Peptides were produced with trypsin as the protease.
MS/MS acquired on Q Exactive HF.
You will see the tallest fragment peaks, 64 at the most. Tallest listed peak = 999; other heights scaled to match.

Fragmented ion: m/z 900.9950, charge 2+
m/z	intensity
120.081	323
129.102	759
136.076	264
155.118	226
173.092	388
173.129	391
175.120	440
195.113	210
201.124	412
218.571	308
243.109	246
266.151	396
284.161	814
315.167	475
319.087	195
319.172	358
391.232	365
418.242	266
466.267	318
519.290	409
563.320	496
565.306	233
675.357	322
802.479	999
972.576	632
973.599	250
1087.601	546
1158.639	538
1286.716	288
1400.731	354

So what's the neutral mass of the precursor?
The calculation (m/z − 1.00728) × 2 returns 1799.975 Da.

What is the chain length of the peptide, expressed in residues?
18 amino acid residues.

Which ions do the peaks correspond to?
| m/z | ion |
|---|---|
| 175.120 | y1+ +R |
| 319.172 | y3+ +GS |
| 418.242 | y4+ +V |
| 519.290 | y5+ +T |
| 802.479 | y8+ +GLL |
| 972.576 | y10+ +AV |
| 1087.601 | y11+ +D |
| 1158.639 | y12+ +A |
| 1286.716 | y13+ +Q |
| 1400.731 | y14+ +N |
| 201.124 | b2+ +LS |
| 284.161 | b3-H2O+ |
| 173.129 | a2+ |
| 243.109 | internal-NQ |
| 315.167 | internal-TVN |

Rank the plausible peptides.
#1 LSTVNQADAVGLLTVGSR: secure

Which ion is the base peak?
The ion y8+ accounts for m/z 802.479: the last 8 residues (GLLTVGSR), charge 1+.